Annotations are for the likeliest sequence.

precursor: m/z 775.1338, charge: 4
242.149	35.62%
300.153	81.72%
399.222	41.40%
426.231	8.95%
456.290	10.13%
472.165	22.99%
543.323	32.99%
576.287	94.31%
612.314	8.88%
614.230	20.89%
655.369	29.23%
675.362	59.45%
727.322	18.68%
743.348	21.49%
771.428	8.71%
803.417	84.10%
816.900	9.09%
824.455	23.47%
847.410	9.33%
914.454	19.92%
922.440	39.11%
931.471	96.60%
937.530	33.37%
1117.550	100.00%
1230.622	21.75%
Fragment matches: 576.287 y4, 675.362 y5, 803.417 y6, 931.471 y7, 1117.550 y8, 1230.622 y9, 922.440 y16++, 300.153 b3, 399.222 b4, 824.455 b9, 937.530 b10, 914.454 y7-NH3, 242.149 internal-QL, 426.231 internal-PTGGI, 472.165 internal-PDSGD, 612.314 internal-PTGGIW
Candidate peptides:
#1 AEVVLPTGGIWMPDSGDAALWQQVC[Carbamidomethyl]QLR - 90%
Modified residues: carbamidomethylation on C25 | Chemical formula: C137H213N37O41S2 | Calculated mass: 3096.5161 Da | Explained intensity: 83% | Cleavages seen: 11 of 27 | From protein: ATP phosphoribosyltransferase regulatory subunit (hisZ, Q88DD7) | Order not shown by the fragments: A1-V3, L5-G9, W11-M12, P13-A19, C25-R28

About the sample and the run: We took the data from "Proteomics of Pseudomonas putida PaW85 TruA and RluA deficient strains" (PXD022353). Taxonomy: Pseudomonas putida KT2440. Conditions of this sample: strain: PaW85 (KT2440 isogenic); material: whole cells; genotype: rluA deletion; medium: M9 glucose + casamino acids; time: mid-log phase. The peptides come from proteins digested with trypsin. Spectrometer: LTQ Orbitrap XL.